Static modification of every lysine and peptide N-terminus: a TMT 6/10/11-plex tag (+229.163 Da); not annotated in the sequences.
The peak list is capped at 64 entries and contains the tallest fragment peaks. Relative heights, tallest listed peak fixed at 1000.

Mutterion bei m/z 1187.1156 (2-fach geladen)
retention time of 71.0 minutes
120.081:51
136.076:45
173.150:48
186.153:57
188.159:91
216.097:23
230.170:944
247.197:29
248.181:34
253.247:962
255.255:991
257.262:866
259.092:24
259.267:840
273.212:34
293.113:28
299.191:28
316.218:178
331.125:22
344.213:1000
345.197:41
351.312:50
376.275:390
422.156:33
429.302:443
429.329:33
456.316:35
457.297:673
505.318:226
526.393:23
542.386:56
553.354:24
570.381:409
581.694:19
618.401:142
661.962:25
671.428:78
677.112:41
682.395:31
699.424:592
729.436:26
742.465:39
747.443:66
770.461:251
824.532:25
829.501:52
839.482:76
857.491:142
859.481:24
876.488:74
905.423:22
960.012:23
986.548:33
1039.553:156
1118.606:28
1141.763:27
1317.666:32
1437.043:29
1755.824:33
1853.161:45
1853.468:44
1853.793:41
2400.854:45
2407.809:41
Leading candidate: NILEASFNTDYEEIEK, almost certain, 99%
Modifications: only the fixed ones
Share of listed intensity explained: 58%
Bonds covered: 13 of 15
Order not fixed by the main ion series: F7-N8, T9-D10
Matched peaks: 344.213 is b1, 230.170 is whole tag, 457.297 is b2, 699.424 is b4, 429.302 is a2, 570.381 is b3, 376.275 is y1, 770.461 is b5, 505.318 is y2, 316.218 is a1, 1039.553 is y6, 857.491 is b6, 618.401 is y3, 671.428 is a4, 839.482 is b6-H2O, 876.488 is y5, 747.443 is y4, 542.386 is a3, 829.501 is a6, 120.081 is imm(F), 136.076 is imm(Y), 742.465 is a5, 1755.824 is b13, 986.548 is b7-H2O, 422.156 is int. YEE, 682.395 is b4-NH3, 1118.606 is b8, 293.113 is int. YE, 729.436 is y4-H2O, 259.092 is int. EE, 553.354 is b3-NH3, 216.097 is int. NT, 331.125 is int. NTD

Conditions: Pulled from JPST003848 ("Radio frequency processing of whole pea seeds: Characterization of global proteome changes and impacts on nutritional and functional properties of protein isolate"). organism=Lathyrus oleraceus subsp. oleraceus. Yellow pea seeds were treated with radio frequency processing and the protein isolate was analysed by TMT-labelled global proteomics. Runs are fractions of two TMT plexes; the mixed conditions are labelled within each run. Sample details: material: seed protein isolate. Enzymatic digestion was performed using trypsin. For these measurements the instrument was Q Exactive.